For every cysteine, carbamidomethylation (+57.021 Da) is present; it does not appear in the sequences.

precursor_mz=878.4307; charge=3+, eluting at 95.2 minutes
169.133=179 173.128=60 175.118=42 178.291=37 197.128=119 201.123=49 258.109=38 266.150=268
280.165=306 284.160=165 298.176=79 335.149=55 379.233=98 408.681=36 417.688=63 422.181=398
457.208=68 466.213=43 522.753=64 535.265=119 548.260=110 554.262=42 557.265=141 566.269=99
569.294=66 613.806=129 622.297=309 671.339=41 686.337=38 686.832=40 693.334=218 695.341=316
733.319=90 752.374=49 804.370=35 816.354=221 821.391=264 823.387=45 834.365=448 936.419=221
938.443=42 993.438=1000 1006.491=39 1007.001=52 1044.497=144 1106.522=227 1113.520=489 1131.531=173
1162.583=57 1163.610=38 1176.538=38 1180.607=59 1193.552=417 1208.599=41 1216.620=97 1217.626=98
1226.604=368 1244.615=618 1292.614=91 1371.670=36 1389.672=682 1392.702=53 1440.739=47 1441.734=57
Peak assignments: none
Possible peptides: unassigned
Observed mass: 2632.270 Da

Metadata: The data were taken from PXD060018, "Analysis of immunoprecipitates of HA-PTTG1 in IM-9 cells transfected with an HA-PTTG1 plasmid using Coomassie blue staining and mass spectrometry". Organism: Homo sapiens. Anti-HA immunoprecipitation from IM-9 cells transfected with HA-PTTG1; SDS-PAGE, Coomassie-stained bands excised, alkylated, trypsin-digested; nano-LC-MS/MS on LTQ Orbitrap with 1100 HPLC. Sample conditions: strain: IM-9; material: cells; genotype: overexpression of HA-PTTG1; treatment: anti-HA immunoprecipitation (bait HA-PTTG1); extract: anti-HA agarose immunoprecipitate, SDS-PAGE gel bands. The enzyme used for digestion was trypsin. Instrument: LTQ Orbitrap (fragmentation by HCD).